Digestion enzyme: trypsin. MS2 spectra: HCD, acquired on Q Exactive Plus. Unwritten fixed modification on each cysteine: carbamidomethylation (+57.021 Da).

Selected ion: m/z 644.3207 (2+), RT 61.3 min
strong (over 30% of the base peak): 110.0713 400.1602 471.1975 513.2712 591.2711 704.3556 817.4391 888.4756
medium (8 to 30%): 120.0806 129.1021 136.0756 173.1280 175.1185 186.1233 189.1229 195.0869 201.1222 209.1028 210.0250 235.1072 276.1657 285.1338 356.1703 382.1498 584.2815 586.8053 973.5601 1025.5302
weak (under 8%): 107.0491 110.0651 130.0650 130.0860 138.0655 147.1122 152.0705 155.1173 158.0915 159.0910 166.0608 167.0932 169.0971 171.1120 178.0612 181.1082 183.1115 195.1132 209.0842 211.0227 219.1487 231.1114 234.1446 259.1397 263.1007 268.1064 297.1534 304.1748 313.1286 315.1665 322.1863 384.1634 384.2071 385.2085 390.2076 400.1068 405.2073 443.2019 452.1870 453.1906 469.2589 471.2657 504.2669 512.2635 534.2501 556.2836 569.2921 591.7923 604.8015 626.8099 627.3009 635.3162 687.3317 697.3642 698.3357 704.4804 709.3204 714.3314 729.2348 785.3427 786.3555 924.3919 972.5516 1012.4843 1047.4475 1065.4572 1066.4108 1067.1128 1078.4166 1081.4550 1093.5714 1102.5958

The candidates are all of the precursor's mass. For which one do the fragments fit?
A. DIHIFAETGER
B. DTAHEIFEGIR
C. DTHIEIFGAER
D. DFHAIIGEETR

D fits best. Tally of matched b and y ions: 4 for A, 2 for B, 2 for C and 16 for D.

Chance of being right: 99%
Fragment matches:
mz,ion
110.0713,imm(H)
120.0806,imm(F)
158.0915,y1-NH3
171.1120,internal IG
175.1185,y1
181.1082,internal HA-CO
209.1028,internal HA
235.1072,a2
259.1397,y2-NH3
263.1007,b2
276.1657,y2
285.1338,internal FH
322.1863,internal HAI
356.1703,internal FHA
382.1498,b3-H2O
400.1602,b3
405.2073,y3
443.2019,a4
453.1906,b4-H2O
471.1975,b4
504.2669,y9-H2O^2+
513.2712,y9^2+
534.2501,y4
556.2836,a5
584.2815,b5
586.8053,y10^2+
591.2711,y5
635.3162,precursor-H2O^2+
687.3317,y6-NH3
697.3642,b6
704.3556,y6
817.4391,y7
888.4756,y8
1025.5302,y9